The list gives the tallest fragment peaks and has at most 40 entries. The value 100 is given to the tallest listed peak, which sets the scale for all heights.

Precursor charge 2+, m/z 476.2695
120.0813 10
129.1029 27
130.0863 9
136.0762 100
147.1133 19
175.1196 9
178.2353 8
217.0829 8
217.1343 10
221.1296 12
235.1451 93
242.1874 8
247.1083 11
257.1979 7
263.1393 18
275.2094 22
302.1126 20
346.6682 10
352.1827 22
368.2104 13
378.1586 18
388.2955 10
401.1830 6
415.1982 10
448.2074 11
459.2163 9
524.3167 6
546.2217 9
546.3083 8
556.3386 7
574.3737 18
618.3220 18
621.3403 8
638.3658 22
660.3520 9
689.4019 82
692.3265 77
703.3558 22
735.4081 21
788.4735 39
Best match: YVDWIKK (confidence 99%)
Chemical formula: C47H70N10O11
Calculated mass: 950.5226 Da
Share of listed intensity explained: 58%
Cleavages seen: 6 of 6
Measured neutral mass: 950.524 Da
Annotated peaks: {"136.08": "imm Y", "235.15": "a2", "689.40": "y5", "788.47": "y6", "129.10": "y1-H2O", "275.21": "y2", "302.11": "DW internal", "147.11": "y1", "263.14": "b2", "574.37": "y4", "415.20": "DWI internal", "388.30": "y3", "130.09": "y1-NH3", "242.19": "IK internal", "257.20": "y2-H2O", "401.18": "VDW internal"}

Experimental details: Enzyme used for proteolysis: trypsin. Spectra from Orbitrap Fusion Lumos, fragmentation method HCD.